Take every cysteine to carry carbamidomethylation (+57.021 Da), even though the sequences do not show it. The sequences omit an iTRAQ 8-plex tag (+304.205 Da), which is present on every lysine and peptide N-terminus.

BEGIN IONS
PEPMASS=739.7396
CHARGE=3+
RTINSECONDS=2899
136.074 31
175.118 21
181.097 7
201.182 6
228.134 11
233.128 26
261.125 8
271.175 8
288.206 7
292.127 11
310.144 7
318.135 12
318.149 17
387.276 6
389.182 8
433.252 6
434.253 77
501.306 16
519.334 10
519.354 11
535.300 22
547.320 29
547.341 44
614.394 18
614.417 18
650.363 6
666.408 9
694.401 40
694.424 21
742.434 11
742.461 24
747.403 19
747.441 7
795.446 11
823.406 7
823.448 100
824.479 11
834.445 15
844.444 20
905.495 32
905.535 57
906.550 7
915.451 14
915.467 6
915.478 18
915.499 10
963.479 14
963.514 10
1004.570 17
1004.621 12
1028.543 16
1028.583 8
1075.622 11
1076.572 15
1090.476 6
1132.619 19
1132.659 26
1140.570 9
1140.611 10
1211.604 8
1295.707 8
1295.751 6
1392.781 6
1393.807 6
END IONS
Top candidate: ETPPDALILESPFTNIR
Certainty: very high, 99%
Also possible: none
Mods: only the fixed ones; Formula: C93[13C]7H161N24[15N]O31; Calculated mass: 2216.1996 Da; Error: -1.2 ppm; Share of listed intensity explained: 24%; Cleavages seen: 12 of 16; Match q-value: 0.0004; Protein's organism: Felis catus; Observed mass: 2216.197 Da
Marked peaks: 175.118 = y1 | 288.206 = y2 | 650.363 = y5 | 747.403 = y6 | 834.445 = y7 | 963.479 = y8 | 1076.572 = y9 | 434.253 = b1 | 535.300 = b2 | 844.444 = b5 | 915.478 = b6 | 1028.543 = b7 | 271.175 = y2-NH3

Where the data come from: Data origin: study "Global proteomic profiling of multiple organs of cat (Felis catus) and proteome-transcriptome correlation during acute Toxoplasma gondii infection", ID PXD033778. The sample was prepared from Felis catus. Proteins were digested with trypsin. The experiment used TripleTOF 5600 as its mass spectrometer.